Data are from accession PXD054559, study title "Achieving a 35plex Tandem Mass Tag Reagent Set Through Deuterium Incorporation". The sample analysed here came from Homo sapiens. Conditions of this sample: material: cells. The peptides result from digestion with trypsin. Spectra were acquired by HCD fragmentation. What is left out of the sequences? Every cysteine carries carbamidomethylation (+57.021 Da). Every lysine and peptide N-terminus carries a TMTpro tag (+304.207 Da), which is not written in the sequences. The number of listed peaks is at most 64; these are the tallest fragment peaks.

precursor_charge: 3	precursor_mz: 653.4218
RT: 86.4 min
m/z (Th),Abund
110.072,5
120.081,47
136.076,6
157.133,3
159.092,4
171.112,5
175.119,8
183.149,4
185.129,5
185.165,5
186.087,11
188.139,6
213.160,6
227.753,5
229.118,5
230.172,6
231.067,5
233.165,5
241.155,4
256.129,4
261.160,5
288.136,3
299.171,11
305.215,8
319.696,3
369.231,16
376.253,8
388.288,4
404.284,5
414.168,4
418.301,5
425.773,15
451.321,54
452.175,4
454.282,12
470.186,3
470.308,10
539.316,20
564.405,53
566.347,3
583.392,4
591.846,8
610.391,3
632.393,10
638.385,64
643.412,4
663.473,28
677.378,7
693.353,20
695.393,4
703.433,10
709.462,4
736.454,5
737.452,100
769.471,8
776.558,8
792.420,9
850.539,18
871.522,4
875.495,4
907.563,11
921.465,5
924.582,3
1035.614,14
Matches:
#1 AYVVLGQFLVLK [90%]
PTMs: only the fixed ones | Elemental formula: C83[13C]14H158N16[15N]4O21 | Theoretical neutral mass: 1957.2262 Da | Backbone bonds with an ion: 11 of 11 | Stretches of unproven order: none
Peaks accounted for: imm(F) at 120.081; imm(Y) at 136.076; int LG at 171.112; int VL-CO at 185.165; int GQ at 186.087; int VL at 213.160; int FL-CO at 233.165; int FL at 261.160; int LGQ at 299.171; tag ion at 305.215; b1 at 376.253; y1 at 451.321; b2 at 539.316; y2 at 564.405; a3 at 610.391; b3 at 638.385; y3 at 663.473; a4 at 709.462; b4 at 737.452; y4 at 776.558; b5 at 850.539; b6 at 907.563; b7 at 1035.614